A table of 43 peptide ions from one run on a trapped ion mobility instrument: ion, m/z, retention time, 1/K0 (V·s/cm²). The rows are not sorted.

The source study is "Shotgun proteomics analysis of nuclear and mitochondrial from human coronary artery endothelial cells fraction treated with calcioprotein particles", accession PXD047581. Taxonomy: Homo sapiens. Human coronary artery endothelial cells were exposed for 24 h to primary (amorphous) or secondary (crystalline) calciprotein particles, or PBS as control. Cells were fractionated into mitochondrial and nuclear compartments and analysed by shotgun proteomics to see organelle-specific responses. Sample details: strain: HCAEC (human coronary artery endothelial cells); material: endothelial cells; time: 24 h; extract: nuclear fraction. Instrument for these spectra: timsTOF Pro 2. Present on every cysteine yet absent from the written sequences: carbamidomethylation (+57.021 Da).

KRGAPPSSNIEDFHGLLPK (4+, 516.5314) RT 24.2 min; 1/K0 = 0.832
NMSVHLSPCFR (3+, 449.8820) RT 23.3 min; 1/K0 = 0.768
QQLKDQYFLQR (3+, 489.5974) RT 18.8 min; 1/K0 = 0.827
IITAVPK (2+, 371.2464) RT 14.3 min; 1/K0 = 0.729
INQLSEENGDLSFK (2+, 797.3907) RT 26.0 min; 1/K0 = 1.050
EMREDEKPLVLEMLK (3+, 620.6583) RT 34.4 min; 1/K0 = 0.854
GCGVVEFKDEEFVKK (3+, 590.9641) RT 20.9 min; 1/K0 = 0.837
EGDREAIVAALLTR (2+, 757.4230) RT 35.9 min; 1/K0 = 1.039
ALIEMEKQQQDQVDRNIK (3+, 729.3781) RT 19.1 min; 1/K0 = 0.964
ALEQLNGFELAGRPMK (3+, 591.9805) RT 32.9 min; 1/K0 = 0.882
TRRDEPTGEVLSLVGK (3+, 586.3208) RT 25.1 min; 1/K0 = 0.817
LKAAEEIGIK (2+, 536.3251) RT 15.3 min; 1/K0 = 0.867
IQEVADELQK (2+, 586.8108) RT 16.8 min; 1/K0 = 0.895
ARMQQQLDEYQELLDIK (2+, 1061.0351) RT 39.6 min; 1/K0 = 1.206
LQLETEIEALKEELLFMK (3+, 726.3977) RT 52.2 min; 1/K0 = 0.970
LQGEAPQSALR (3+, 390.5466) RT 17.3 min; 1/K0 = 0.755
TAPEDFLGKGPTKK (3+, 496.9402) RT 15.1 min; 1/K0 = 0.756
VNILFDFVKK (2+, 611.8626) RT 38.7 min; 1/K0 = 0.945
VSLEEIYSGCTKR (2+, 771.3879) RT 23.8 min; 1/K0 = 1.062
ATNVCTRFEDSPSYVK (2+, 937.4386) RT 18.8 min; 1/K0 = 1.162
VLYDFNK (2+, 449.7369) RT 20.1 min; 1/K0 = 0.779
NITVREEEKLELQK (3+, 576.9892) RT 17.1 min; 1/K0 = 0.879
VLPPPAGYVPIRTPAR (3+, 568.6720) RT 30.4 min; 1/K0 = 0.891
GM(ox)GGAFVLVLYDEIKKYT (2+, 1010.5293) RT 51.9 min; 1/K0 = 1.262
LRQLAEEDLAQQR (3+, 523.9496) RT 15.9 min; 1/K0 = 0.807
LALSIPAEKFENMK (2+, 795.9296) RT 34.7 min; 1/K0 = 1.132
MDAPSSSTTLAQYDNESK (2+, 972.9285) RT 21.3 min; 1/K0 = 1.120
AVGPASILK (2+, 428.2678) RT 22.1 min; 1/K0 = 0.769
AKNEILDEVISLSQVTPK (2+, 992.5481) RT 45.9 min; 1/K0 = 1.168
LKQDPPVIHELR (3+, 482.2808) RT 15.6 min; 1/K0 = 0.828
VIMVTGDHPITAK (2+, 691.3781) RT 18.3 min; 1/K0 = 1.011
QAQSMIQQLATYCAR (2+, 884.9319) RT 34.2 min; 1/K0 = 1.092
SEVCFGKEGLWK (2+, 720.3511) RT 25.1 min; 1/K0 = 1.019
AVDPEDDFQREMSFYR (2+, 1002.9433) RT 35.9 min; 1/K0 = 1.147
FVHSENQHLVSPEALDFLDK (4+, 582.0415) RT 36.8 min; 1/K0 = 0.849
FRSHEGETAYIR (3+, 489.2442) RT 9.3 min; 1/K0 = 0.818
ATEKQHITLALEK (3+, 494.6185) RT 13.5 min; 1/K0 = 0.857
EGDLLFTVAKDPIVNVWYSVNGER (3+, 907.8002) RT 51.6 min; 1/K0 = 1.002
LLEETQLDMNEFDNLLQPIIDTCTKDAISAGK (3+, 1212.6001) RT 52.3 min; 1/K0 = 1.168
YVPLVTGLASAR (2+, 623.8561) RT 34.2 min; 1/K0 = 0.919
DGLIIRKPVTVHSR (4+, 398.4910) RT 13.7 min; 1/K0 = 0.748
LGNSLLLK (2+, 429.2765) RT 23.3 min; 1/K0 = 0.794
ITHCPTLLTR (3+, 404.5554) RT 14.4 min; 1/K0 = 0.742